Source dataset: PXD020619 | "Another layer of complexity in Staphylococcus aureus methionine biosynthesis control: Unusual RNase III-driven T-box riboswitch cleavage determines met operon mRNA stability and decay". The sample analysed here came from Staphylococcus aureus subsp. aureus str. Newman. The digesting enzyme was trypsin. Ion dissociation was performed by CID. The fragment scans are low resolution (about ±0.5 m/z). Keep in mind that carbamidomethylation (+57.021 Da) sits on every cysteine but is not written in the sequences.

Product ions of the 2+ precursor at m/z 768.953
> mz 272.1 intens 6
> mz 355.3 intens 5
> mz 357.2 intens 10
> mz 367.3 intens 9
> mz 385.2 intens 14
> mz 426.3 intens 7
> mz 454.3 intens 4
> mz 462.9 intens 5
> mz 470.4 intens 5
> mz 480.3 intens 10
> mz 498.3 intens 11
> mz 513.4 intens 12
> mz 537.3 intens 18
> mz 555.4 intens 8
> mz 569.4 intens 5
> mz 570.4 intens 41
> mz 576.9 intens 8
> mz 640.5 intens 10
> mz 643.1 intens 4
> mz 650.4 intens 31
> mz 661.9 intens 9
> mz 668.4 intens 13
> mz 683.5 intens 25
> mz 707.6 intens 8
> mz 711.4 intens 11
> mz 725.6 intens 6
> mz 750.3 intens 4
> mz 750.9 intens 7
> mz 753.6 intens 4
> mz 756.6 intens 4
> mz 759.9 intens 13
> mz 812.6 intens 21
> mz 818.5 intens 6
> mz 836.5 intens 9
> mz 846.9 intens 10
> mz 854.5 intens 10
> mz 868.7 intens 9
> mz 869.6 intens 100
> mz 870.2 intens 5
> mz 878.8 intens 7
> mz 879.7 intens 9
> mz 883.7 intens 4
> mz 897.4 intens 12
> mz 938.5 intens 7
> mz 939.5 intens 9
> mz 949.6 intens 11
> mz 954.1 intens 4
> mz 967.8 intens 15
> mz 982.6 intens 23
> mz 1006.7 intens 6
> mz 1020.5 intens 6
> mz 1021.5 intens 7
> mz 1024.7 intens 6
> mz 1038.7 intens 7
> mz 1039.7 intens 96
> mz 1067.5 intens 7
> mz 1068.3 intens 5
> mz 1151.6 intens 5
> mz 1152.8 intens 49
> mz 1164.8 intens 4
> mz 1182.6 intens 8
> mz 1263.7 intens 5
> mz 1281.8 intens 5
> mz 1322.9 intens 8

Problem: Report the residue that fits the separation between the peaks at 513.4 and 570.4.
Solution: gap=57.0; residue=glycine (G); residue mass=57.0

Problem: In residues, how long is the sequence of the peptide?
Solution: Number of residues: 16.

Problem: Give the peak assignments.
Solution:
355.3: y3
426.3: y4
513.4: y5
570.4: y6
683.5: y7
812.6: y8
869.6: y9
982.6: y10
1039.7: y11
1152.8: y12
576.9: y12++
1322.9: y14
661.9: y14++
272.1: b3
385.2: b4
498.3: b5
555.4: b6
668.4: b7
725.6: b8
854.5: b9
967.8: b10
1024.7: b11
1182.6: b13
1281.8: b14
1021.5: y11-H2O
367.3: b4-H2O
480.3: b5-H2O
537.3: b6-H2O
650.4: b7-H2O
707.6: b8-H2O
836.5: b9-H2O
949.6: b10-H2O
1006.7: b11-H2O
1164.8: b13-H2O
1263.7: b14-H2O
357.2: a4
470.4: a5
640.5: a7
759.9: precursor-H2O++

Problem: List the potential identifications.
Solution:
#1 TIGIIGLGEIGSAVAR(+10.01) - 0.99

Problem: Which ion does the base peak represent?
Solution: The annotation at m/z 869.6 is y9, which stands for the last 9 residues (GEIGSAVAR), charge 1+.

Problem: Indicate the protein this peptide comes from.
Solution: Putative 2-hydroxyacid dehydrogenase SAV2305 (SAV2305, Q99RW8), residues 147 to 162.

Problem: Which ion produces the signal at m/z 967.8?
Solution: Ion b10 is the peak at m/z 967.8: the first 10 residues (TIGIIGLGEI), charge 1+.

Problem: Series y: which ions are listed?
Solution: y3, y4, y5, y6, y7, y8, y9, y10, y11, y12 and y14.